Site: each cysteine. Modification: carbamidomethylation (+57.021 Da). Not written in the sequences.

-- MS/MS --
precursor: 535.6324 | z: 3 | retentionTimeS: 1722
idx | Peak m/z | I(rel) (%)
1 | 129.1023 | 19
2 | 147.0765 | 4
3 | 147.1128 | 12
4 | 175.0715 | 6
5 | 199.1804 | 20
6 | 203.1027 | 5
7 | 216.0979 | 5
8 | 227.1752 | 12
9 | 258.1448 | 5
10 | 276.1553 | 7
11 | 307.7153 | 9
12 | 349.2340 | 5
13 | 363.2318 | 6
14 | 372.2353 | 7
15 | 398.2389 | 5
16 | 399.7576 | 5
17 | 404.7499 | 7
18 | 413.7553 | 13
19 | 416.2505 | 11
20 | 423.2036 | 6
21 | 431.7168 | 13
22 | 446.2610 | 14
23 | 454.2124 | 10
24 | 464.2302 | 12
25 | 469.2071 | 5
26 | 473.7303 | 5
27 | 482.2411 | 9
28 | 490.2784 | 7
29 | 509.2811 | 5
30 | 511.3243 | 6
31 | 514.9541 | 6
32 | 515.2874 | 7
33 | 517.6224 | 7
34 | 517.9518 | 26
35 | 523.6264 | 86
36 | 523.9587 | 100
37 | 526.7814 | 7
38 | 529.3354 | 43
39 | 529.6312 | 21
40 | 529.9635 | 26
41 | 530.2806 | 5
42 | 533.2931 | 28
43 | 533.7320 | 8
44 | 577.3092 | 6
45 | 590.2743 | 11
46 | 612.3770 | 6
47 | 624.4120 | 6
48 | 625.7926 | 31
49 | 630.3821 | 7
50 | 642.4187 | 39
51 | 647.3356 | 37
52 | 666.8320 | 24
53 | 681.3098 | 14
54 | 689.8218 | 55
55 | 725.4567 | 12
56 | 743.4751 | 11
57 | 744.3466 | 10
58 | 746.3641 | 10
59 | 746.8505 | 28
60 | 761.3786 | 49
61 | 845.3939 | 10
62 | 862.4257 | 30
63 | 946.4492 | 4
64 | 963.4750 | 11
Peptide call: SSKLLLTTNNSGLEK - confident
Calculated mass: 1603.8781 Da | Mass error: -1.7 ppm | Share of listed intensity explained: 50% | Cleavages seen: 11 of 14 | Residues the ladder does not order: K3-L4, G12-L13
Identified fragments: 129.1023 [y1-H2O+] | 147.0765 [a2+] | 147.1128 [y1+] | 175.0715 [b2+] | 199.1804 [int. LL-CO] | 203.1027 [int. TT] | 216.0979 [int. TN] | 227.1752 [int. LL] | 258.1448 [y2-H2O+] | 276.1553 [y2+] | 363.2318 [b7-H2O++] | 372.2353 [b7++] | 398.2389 [b4-H2O+] | 413.7553 [b8-H2O++] | 416.2505 [b4+] | 423.2036 [y8-NH3++] | 431.7168 [y8++] | 446.2610 [y4+] | 473.7303 [y9-NH3++] | 482.2411 [y9++] | 511.3243 [b5-H2O+] | 515.2874 [y5-H2O+] | 529.3354 [b5+] | 529.6312 [prec-H2O+++] | 529.9635 [prec-NH3+++] | 533.2931 [y5+] | 624.4120 [b6-H2O+] | 642.4187 [b6+] | 647.3356 [y6+] | 725.4567 [b7-H2O+] | 744.3466 [y7-NH3+] | 761.3786 [y7+] | 845.3939 [y8-NH3+] | 862.4257 [y8+] | 946.4492 [y9-NH3+] | 963.4750 [y9+]

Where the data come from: The sample: run type: standard. Ions fragmented via HCD. The sample consists of synthetic peptides.